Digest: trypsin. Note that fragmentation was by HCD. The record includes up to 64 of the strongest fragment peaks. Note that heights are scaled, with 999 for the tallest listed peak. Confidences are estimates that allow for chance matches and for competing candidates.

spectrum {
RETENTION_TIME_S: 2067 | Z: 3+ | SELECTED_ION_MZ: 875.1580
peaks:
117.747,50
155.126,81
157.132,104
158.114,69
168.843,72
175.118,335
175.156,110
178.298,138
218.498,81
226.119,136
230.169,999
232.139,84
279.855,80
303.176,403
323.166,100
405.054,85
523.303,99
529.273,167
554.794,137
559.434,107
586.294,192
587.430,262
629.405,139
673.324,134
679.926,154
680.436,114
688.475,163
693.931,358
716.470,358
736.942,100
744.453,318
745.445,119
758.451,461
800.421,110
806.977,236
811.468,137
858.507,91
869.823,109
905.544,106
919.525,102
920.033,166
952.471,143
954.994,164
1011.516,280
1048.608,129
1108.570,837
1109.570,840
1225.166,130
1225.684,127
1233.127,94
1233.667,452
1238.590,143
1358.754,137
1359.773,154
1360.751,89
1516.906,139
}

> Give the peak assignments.
230.17 is intact tag; 1109.57 is y11 13C; 1108.57 is y11; 758.45 is b7++; 303.18 is y3; 716.47 is b2; 693.93 is b6++; 175.12 is y1; 1011.52 is y10; 587.43 is b1; 806.98 is b8++; 586.29 is y6; 529.27 is y5; 920.03 is b10++ 13C; 688.48 is a2; 629.41 is b5++; 554.79 is y11++; 226.12 is int. PQ; 673.32 is y7; 1225.17 is b17++; 559.43 is a1; 919.53 is b10++; 232.14 is y2

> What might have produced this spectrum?
(tmt)-K(tmt)EPSK(tmt)EEPPQLSGPEAGR (99%)

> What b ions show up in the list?
b1, b2, b5, b6, b7, b8, b10 and b17.

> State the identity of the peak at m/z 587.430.
The ion at m/z 587.430 is b1, corresponding to the first residue (K), charge 1+.

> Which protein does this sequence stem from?
Protein PRRC2A (Prrc2a, Q7TSC1, Mus musculus), residues 886 to 903.

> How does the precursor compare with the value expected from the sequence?
The mass error is -2.4 ppm, as the calculated m/z is 875.1601.